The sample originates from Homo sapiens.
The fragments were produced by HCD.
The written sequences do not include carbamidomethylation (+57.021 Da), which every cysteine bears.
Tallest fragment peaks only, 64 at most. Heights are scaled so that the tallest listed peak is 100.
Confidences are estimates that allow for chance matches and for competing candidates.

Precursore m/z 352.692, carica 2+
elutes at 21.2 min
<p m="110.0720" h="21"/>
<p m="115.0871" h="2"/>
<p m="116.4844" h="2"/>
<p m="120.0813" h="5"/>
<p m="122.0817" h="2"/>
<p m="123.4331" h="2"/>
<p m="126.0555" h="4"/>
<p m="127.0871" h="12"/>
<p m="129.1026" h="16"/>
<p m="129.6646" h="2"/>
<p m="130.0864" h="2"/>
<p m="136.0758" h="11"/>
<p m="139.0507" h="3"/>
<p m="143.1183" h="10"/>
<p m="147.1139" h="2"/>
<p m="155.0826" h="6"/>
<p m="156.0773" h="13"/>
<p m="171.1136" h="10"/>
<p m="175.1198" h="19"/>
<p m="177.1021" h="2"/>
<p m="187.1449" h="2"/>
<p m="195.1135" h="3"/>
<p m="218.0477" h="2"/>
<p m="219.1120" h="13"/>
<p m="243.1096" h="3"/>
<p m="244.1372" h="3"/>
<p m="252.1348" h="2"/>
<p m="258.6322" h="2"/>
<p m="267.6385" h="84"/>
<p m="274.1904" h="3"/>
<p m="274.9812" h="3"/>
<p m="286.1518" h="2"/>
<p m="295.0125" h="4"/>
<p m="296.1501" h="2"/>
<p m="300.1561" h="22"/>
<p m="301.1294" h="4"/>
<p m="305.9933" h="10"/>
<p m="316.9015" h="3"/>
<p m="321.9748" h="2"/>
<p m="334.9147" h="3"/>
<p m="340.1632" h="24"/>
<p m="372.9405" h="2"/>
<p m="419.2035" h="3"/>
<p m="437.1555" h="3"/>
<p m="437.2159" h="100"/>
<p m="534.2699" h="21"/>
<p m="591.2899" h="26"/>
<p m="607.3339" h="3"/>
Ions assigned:
- 156.0773: y1 +H
- 243.1096: y2 +S
- 340.1632: y3 +P
- 437.2159: y4 +P
- 219.1120: y4(2+)
- 534.2699: y5 +P
- 267.6385: y5(2+)
- 591.2899: y6 +G
- 296.1501: y6(2+)
- 171.1136: b2 +LG
- 419.2035: y4-H2O
- 258.6322: y5-H2O(2+)
- 143.1183: a2
- 127.0871: int(GP-CO)
- 155.0826: int(GP)
- 195.1135: int(PP)
- 252.1348: int(GPP)
- 110.0720: Imm-H
Possible sequences:
1. LGPPPSH - confident, 99%
Modifications: none; Explained intensity: 71%; Protein match: PWWP domain-containing DNA repair factor 3A (PWWP3A, Q2TAK8); Location: 345-351; Organism: Homo sapiens; Observed mass: 703.369 Da; Order taken from the database: none